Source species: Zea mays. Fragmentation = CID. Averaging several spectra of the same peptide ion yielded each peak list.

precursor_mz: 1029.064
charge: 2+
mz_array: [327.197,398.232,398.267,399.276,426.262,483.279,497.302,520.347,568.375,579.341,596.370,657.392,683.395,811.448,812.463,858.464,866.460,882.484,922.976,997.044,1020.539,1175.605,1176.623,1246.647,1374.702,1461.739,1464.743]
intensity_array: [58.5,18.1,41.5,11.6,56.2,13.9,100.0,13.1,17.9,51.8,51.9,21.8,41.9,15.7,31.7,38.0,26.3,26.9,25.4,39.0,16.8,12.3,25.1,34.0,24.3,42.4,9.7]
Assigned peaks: y(4) (520.347), y(5) (657.392), y(7) (858.464), y(10) (1175.605), y(11) (1246.647), y(13) (1374.702), y(14) (1461.739), y(18)^2 (922.976), b(3) (327.197), b(4) (426.262), b(5) (497.302), b(6) (596.370), b(7) (683.395), b(9) (811.448), b(10) (882.484), b(6)-NH3 (579.341), a(4) (398.267), a(6) (568.375), precursor-CH4SO^2 (997.044), precursor-NH3^2 (1020.539), a(4) iso1 (399.276)
Best candidate: LVNVAVSGAAGM[Oxidation]ISNHLLFK
Probability: 0.99
Bond coverage: 11 of 19
Protein's organism: Zea mays
Residues whose order the peaks leave open: L1-V2, G8-A9, G11-I13, S14-N15, L17-K20